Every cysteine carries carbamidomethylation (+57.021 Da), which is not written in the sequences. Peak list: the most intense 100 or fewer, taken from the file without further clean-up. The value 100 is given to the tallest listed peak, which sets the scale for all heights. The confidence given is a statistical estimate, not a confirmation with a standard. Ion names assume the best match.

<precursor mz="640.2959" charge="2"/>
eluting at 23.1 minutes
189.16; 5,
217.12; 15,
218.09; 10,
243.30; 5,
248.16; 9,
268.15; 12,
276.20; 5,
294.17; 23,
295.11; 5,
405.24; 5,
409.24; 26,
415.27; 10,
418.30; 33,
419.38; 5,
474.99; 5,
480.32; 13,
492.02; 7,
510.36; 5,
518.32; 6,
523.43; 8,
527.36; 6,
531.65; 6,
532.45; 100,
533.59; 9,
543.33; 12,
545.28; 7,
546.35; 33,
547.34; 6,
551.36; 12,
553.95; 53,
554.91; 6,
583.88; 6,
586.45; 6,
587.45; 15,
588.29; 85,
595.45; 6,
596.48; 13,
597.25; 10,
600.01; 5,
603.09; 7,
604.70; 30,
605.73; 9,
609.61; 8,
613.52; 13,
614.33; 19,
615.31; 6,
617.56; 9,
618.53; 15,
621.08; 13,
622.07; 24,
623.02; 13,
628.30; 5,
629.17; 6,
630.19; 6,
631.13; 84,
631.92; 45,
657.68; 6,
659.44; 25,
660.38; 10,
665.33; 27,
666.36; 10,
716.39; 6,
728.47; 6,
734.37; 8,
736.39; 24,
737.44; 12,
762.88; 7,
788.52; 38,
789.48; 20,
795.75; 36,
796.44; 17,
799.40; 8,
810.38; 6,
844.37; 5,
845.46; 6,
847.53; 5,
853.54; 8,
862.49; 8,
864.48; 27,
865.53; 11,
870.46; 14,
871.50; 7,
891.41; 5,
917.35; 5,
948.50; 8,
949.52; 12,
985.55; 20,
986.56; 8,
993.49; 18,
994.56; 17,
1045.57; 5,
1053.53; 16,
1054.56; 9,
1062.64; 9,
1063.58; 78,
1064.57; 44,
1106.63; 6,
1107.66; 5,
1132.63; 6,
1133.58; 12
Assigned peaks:
ion	m/z
y4	418.30
y5 +Q	546.35
y6 +L	659.44
y7 +E	788.52
y8 +C	948.50
y9 +N(deam)	1063.58
y9²⁺	532.45
b2 +SE	217.12
b5 +N(deam)CE	621.08
b6 +L	734.37
b7 +Q	862.49
b8 +S	949.52
b10 +LA	1133.58
b6-H2O	716.39
b7-H2O	844.37
a2	189.16
prec-H2O²⁺	631.13
y4 isotope	419.38
y5 isotope	547.34
y6 isotope	660.38
y7 isotope	789.48
y9 isotope	1064.57
Plausible peptides:
1. SEN(deam)CELQSLAK - very strong
Elemental formula: C51H86N14O22S
Precursor mass error: +0.8 ppm
Share of listed intensity explained: 36%
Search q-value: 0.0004
Measured neutral mass: 1278.577 Da

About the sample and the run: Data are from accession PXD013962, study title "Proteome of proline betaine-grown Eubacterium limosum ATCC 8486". Species of origin: Eubacterium limosum. Proteins were proteolysed with trypsin. Data were collected on Orbitrap Fusion. Low-resolution MS/MS; allow 0.5 m/z on fragment masses.